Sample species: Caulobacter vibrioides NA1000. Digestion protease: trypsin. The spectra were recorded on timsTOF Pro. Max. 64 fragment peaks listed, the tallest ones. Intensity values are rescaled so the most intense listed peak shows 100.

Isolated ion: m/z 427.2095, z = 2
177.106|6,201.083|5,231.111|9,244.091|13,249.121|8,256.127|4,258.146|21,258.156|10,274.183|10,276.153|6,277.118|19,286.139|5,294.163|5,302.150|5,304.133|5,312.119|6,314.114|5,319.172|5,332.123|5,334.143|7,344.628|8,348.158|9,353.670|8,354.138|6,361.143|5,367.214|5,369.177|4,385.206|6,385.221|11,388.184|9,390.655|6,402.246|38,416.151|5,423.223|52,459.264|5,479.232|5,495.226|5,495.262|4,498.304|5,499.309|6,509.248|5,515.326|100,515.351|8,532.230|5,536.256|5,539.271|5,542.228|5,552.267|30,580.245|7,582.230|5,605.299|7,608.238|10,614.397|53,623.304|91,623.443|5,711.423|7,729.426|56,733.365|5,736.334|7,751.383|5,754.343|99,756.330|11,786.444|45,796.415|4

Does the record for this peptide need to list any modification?
No modifications to list.

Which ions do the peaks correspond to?
258.15 -> y2-H2O+, 276.15 -> y2+, 302.15 -> b3+, 348.16 -> int. AEF, 423.22 -> y3+, 552.27 -> y4+, 605.30 -> y5-H2O+, 623.30 -> y5+, 736.33 -> y6-H2O+, 754.34 -> y6+

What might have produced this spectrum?
VMAEFEK, high

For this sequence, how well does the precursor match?
The theoretical m/z is 427.2098, which gives an error of -0.8 ppm.

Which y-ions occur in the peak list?
y2, y3, y4, y5 and y6.

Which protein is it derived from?
Arginine--tRNA ligase (argS, B8H4W0), residues 203 to 209.